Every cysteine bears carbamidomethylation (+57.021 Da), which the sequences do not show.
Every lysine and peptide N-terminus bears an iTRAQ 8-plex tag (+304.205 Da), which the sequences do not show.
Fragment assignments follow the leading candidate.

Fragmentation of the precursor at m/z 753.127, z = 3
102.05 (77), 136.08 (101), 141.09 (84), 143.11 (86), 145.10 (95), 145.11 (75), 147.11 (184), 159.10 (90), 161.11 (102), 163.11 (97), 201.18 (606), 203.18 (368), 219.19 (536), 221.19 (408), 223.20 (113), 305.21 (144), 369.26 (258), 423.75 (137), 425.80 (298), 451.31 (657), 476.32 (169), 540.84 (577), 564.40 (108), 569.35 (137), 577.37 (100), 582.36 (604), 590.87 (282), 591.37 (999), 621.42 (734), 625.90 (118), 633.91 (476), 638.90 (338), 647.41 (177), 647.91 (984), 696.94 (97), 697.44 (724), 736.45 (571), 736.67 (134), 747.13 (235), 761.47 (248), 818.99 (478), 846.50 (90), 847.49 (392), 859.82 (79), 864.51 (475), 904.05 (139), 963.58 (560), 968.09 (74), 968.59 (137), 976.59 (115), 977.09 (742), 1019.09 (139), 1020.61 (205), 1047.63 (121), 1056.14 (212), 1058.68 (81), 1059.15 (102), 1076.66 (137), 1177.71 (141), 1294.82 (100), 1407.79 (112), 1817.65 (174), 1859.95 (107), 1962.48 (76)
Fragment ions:
y1+ +K	451.31
y2+ +L	564.40
y3+ +G	621.42
y4+ +D	736.45
y5+ +Q	864.51
y6+ +V	963.58
y7+ +I	1076.66
y8+ +T	1177.71
y10+ +TE	1407.79
b1++ +K	369.26
b2++ +I	425.80
b3++ +T	476.32
b4++ +E	540.84
b5++ +T	591.37
b6+ +I	1294.82
b6++	647.91
b7++ +V	697.44
b8++ +Q	761.47
b9++ +D	818.99
b10++ +G	847.49
b11++ +L	904.05
y5-H2O+	846.50
y5-H2O++	423.75
b5-H2O++	582.36
b6-H2O++	638.90
precursor-H2O+++	747.13
imm(E)	102.05
cleaved tag	305.21
Proposed sequence: KITETIVQDGLK
Estimated confidence: confident, 99%
Mods: only the fixed ones; Chemical formula: C80[13C]21H177N24[15N]3O29; Intensity explained: 61%; Bonds covered: 11 of 11; Observed mass: 2256.359 Da

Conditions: The sample was prepared from Phaeodactylum tricornutum. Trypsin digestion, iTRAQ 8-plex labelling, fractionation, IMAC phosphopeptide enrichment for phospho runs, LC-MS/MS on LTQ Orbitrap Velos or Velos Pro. Experimental condition: material: cells; fraction: fraction 1. MS/MS acquired on LTQ Orbitrap Velos.